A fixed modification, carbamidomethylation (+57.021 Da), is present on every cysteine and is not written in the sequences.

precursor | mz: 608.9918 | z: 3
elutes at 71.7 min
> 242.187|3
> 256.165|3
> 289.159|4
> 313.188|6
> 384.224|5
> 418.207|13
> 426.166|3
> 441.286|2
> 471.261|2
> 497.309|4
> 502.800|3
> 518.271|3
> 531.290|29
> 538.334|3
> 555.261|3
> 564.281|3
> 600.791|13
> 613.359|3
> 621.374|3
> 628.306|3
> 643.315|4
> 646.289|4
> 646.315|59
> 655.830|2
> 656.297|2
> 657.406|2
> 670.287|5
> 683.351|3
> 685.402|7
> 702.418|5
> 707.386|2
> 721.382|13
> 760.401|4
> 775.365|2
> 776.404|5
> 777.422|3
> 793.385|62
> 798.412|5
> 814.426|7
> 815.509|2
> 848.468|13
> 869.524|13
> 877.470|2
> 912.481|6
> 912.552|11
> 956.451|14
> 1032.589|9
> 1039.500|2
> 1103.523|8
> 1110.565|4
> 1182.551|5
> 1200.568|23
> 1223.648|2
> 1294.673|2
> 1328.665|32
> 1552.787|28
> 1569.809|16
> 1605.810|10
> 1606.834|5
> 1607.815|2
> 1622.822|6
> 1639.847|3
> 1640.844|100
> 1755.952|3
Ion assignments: 289.159 (y_2+); 418.207 (y_3+); 531.290 (y_4+); 646.315 (y_5+); 793.385 (y_6+); 956.451 (y_7+); 1103.523 (y_8+); 1200.568 (y_9+); 600.791 (y_9++); 1328.665 (y_10+); 721.382 (y_11++); 1569.809 (y_12+); 1640.844 (y_13+); 877.470 (y_14++); 256.165 (b_3+); 384.224 (b_4+); 497.309 (b_5+); 869.524 (b_8+); 1032.589 (b_9+); 1294.673 (b_11+); 628.306 (y_5-H2O+); 775.365 (y_6-H2O+); 1182.551 (y_9-H2O+); 655.830 (y_10-H2O++); 1552.787 (y_12-NH3+); 776.404 (y_12-H2O++); 1622.822 (y_13-H2O+); 760.401 (b_13-NH3++); 242.187 (int LK); 313.188 (int LAQ); 426.166 (int YFD); 441.286 (int AQLK); 555.261 (int PFYF); 670.287 (int PFYFD)
Likeliest peptide: ALAQLKPFYFDLENR
Confidence: 0.99
Modifications: none
Elemental formula: C86H129N21O23
Theoretical neutral mass: 1823.9570 Da
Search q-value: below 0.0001
Measured neutral mass: 1823.954 Da
Residues the ladder does not order: N14-R15

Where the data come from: Derived from Adineta vaga. Conditions of this sample: material: whole animal soluble protein extract. The peptides result from digestion with trypsin. The experiment used timsTOF Pro as its mass spectrometer.